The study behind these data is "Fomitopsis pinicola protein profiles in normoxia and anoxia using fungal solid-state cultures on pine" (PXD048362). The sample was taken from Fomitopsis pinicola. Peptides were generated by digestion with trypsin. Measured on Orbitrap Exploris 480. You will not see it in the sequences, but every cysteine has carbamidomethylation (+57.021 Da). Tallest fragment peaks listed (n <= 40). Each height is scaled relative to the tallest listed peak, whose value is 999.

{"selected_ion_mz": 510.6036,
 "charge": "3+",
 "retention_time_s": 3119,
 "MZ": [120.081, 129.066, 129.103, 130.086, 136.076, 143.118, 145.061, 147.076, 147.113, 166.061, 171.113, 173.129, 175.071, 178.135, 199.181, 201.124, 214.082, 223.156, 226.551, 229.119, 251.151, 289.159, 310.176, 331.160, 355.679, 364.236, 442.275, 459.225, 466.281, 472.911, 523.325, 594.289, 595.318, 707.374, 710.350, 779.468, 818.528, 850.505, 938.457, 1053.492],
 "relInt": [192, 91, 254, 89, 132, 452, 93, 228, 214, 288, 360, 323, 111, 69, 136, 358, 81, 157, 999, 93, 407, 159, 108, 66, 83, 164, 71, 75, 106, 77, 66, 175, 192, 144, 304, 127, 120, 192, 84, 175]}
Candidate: IHLIDDLDEYRK [0.50]; alternatively IHLLDDLDEYRK [0.50]
These differ only by I and L, which have the same mass.
Neutral mass: 1528.789 Da
Peaks accounted for, taking the likeliest candidate:
y1 +K: 147.11
y3 +YR: 466.28
y4 +E: 595.32
y5 +D: 710.35
y5++: 355.68
y7 +DL: 938.46
y8 +D: 1053.49
y11+++ +HLI: 472.91
b2 +IH: 251.15
b3 +L: 364.24
b6 +IDD: 707.37
y1-H2O: 129.10
y1-NH3: 130.09
y4-H2O++: 289.16
a2: 223.16
immonium Y: 136.08